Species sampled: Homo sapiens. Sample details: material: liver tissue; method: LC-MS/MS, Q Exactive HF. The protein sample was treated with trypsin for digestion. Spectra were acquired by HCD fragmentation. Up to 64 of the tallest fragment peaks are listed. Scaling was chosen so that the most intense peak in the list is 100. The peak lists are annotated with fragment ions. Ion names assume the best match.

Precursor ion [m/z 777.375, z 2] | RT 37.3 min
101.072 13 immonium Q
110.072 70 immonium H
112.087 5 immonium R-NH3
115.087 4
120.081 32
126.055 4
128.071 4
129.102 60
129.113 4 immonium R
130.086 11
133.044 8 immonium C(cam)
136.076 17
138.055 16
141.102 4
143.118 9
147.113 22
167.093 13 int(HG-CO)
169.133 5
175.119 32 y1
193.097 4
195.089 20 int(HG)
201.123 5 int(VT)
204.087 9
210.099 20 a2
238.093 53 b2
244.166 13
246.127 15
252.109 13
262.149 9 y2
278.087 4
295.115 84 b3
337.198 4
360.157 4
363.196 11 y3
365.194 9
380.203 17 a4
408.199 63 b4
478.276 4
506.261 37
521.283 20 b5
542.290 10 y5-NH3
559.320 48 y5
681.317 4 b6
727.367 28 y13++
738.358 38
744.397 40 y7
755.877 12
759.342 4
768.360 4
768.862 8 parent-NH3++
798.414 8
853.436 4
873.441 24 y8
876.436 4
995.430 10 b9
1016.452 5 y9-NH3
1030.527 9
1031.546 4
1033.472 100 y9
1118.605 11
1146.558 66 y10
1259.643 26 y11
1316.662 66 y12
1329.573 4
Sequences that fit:
- [Carbamyl]-GHGLIC[Carbamidomethyl]EGQPVTSR (very strong)
PTMs: carbamylation on the N-terminus and carbamidomethylation on C6 | Explained intensity: 69% | Protein match: FGGY carbohydrate kinase domain-containing protein (FGGY, Q96C11) | Order not shown by the fragments: G8-Q9, P10-V11